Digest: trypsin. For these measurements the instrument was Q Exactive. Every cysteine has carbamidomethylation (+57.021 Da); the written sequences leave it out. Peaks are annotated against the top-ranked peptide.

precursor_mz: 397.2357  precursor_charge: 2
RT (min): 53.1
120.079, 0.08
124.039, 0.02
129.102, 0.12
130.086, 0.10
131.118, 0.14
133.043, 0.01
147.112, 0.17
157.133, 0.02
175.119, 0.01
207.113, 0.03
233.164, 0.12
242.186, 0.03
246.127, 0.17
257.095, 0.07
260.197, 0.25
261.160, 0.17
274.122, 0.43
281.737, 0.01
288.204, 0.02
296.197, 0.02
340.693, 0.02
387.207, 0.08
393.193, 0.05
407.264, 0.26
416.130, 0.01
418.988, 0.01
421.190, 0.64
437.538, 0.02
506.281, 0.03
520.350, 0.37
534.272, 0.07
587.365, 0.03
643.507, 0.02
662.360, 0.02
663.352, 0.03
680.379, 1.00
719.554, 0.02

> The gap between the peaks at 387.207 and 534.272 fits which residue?
The peaks are 147.065 apart, matching phenylalanine (F) with residue mass 147.068.

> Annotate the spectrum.
147.112 = y(1) +K, 260.197 = y(2) +L, 407.264 = y(3) +F, 520.350 = y(4) +L, 296.197 = y(5)^2+ +A, 274.122 = b(3) +MAA, 387.207 = b(4) +L, 534.272 = b(5) +F, 129.102 = y(1)-18, 130.086 = y(1)-17, 242.186 = y(2)-18, 246.127 = a(3), 506.281 = a(5), 233.164 = int(LF-28), 261.160 = int(LF), 120.079 = F immonium

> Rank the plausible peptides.
MAALFLK (prob. 0.99)